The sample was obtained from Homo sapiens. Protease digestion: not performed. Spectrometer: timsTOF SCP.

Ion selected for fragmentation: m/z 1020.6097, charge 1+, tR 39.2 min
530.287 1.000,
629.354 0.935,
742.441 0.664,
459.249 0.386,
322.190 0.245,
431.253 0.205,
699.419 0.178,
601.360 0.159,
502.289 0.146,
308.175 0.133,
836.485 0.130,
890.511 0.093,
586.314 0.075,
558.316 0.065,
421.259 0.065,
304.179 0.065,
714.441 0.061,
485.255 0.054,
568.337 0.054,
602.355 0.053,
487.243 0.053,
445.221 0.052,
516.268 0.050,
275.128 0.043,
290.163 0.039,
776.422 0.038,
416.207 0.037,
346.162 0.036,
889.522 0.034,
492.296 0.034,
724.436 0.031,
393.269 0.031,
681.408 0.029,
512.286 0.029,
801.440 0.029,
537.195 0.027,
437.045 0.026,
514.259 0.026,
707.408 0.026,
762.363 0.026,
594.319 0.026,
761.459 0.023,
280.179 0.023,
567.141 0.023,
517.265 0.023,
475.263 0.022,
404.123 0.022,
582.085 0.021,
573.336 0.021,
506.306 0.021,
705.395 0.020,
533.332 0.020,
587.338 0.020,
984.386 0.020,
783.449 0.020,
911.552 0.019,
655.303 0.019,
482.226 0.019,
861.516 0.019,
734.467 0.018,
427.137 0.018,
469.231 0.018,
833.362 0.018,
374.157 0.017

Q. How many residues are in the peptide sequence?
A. 9 amino acid residues.

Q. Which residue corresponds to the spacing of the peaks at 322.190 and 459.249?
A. Spacing 137.059 -> histidine (H), residue mass 137.059.

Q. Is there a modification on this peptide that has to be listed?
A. No, none to report.

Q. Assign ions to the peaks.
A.
| m/z | ion |
|---|---|
| 699.42 | y6 |
| 836.49 | y7 +H |
| 322.19 | b3 +ALH |
| 459.25 | b4 +H |
| 530.29 | b5 +A |
| 629.35 | b6 +V |
| 742.44 | b7 +I |
| 724.44 | b7-H2O |
| 431.25 | a4 |
| 502.29 | a5 |
| 601.36 | a6 |
| 714.44 | a7 |
| 275.13 | internal-HH |
| 308.18 | internal-HAV |
| 346.16 | internal-HHA |
| 421.26 | internal-HAVI |
| 602.36 | a6 iso1 |

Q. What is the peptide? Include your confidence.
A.
- ALHHAVIFL	very high